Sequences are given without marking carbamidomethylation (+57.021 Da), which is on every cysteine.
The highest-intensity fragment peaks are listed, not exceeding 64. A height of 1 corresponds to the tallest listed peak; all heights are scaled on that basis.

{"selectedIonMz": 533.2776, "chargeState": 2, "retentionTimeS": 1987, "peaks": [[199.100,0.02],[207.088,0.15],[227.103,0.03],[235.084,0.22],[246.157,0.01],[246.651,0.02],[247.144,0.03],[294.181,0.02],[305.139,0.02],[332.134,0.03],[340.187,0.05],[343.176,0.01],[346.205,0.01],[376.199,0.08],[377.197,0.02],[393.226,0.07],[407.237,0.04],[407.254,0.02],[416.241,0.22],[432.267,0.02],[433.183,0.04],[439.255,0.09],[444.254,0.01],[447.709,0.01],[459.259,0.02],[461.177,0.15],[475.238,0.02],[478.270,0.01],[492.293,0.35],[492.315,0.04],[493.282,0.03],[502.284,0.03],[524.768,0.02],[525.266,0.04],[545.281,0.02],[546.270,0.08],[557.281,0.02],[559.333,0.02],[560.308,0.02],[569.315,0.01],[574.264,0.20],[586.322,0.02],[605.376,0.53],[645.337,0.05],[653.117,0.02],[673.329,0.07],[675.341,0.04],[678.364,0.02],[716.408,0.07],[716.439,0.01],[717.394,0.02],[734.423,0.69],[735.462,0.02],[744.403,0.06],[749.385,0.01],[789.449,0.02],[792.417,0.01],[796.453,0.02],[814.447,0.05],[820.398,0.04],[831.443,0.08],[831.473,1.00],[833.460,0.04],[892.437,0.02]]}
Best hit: D[Dehydrated]HPEIVFAR (90%)
Monoisotopic mass: 1064.5403 Da | Intensity explained: 84% | Neutral mass: 1064.541 Da | Order not fixed by the main ion series: D1-H2, A8-R9
Assignments:
mz,ion
207.09,a2
227.10,int(PE)
235.08,b2
246.16,y2
246.65,y4(2+)
247.14,int(VF)
332.13,b3
340.19,int(PEI)
376.20,y3-NH3
393.23,y3
407.24,y7-H2O(2+)
416.24,y7(2+)
433.18,a4
439.26,int(PEIV)
461.18,b4
492.29,y4
524.77,precursor-NH3(2+)
546.27,a5
574.26,b5
586.32,int(PEIVF)
605.38,y5
645.34,a6
673.33,b6
716.41,y6-H2O
717.39,y6-NH3
734.42,y6
814.45,y7-NH3
820.40,b7
831.47,y7

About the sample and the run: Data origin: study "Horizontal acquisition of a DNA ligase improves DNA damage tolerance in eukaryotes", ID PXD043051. The sample originates from Adineta vaga. Experimental condition: material: whole animal soluble protein extract. Enzyme: trypsin. The spectra were recorded on timsTOF Pro.